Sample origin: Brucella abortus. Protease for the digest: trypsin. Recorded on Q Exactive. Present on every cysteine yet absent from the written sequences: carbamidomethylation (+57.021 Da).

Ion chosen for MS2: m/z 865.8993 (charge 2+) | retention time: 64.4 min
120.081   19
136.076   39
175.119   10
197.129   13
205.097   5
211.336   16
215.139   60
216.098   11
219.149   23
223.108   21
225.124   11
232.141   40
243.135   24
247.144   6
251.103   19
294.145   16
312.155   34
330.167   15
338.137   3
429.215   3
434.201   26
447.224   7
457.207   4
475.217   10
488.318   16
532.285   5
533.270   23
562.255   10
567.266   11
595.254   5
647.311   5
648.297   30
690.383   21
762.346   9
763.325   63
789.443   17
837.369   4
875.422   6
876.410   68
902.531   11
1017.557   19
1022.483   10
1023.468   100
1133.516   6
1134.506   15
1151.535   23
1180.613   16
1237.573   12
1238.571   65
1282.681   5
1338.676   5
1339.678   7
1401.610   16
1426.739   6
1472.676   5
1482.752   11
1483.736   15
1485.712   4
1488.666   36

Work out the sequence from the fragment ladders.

The precursor ion at m/z 865.8993 carries charge 2+, so its neutral mass is 1729.784 Da.

y series, C-terminal end first, starting from the mass of water plus a proton (19.018):
y1 175.119: +156.101 = R
y2 232.141: +57.022 = G
y4 434.201: +202.060 = maybe A + M, or D + S; order not shown
y5 533.270: +99.069 = V
y6 648.297: +115.027 = D
y7 763.325: +115.028 = D
y8 876.410: +113.085 = L/I
y9 1023.468: +147.058 = F
y10 1151.535: +128.067 = Q
y11 1238.571: +87.036 = S
y13 1488.666: +250.095 = maybe S + Y; order not shown
From the last y ion up to MH+: 242.13 = maybe E + L/I, or K + N; order not shown

b ladder as read from the N-terminus, with a proton (1.007) as the base:
b2 243.135: +242.128 = maybe E + L/I, or K + N; order not shown
b3 330.167: +87.032 = S

The complement of y 1238.571 lies 163.06 from b 330.167: Y

Putting the steps together: (242.128 Da)SYSQFLDDV(202.060 Da)GR. This is not a full sequence. Mass does not tell L from I, so L stands for either.

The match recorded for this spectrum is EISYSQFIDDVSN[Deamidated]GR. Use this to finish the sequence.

EI weighs 242.127, for the gap of 242.128.
SN[Deamidated] weighs 202.059, for the gap of 202.060.
Whole peptide: calculated 1729.780 Da, measured 1729.784.

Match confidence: secure
Annotation: y1 +R 175.119 | y2 +G 232.141 | y4 +SN[Deamidated] 434.201 | y5 +V 533.270 | y6 +D 648.297 | y7 +D 763.325 | y8 +I 876.410 | y9 +F 1023.468 | y10 +Q 1151.535 | y11 +S 1238.571 | y13 +SY 1488.666 | b2 +EI 243.135 | b3 +S 330.167 | y10-H2O 1133.516 | y10-NH3 1134.506 | y10-H2O++ 567.266 | b2-H2O 225.124 | b3-H2O 312.155 | b4-H2O 475.217 | b5-H2O 562.255 | a2 215.139 | internal-SQ 216.098 | internal-SY-CO 223.108 | internal-SY 251.103 | internal-SYS 338.137 | immonium F 120.081 | immonium Y 136.076